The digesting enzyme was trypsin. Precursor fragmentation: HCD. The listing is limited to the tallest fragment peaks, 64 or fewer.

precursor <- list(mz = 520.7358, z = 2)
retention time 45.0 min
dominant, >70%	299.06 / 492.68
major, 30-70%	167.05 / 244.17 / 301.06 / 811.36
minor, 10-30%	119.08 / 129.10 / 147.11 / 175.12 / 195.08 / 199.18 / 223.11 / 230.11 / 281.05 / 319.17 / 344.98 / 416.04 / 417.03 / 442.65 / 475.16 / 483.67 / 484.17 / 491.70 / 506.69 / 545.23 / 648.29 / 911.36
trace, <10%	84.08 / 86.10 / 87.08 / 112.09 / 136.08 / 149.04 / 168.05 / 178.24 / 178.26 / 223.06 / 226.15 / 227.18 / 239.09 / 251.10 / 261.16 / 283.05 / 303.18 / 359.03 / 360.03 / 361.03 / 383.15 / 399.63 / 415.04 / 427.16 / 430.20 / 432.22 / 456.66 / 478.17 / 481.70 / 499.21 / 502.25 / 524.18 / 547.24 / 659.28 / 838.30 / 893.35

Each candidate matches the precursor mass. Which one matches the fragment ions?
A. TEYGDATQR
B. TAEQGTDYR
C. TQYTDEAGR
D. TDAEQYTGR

The answer is C. Series b and y, matched ions: 2 for A, 1 for B, 7 for C and 1 for D.

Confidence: 99%
Fragment assignments: 112.09 -> imm R-NH3, 136.08 -> imm Y, 175.12 -> y1, 230.11 -> b2, 303.18 -> y3, 432.22 -> y4, 547.24 -> y5, 648.29 -> y6, 811.36 -> y7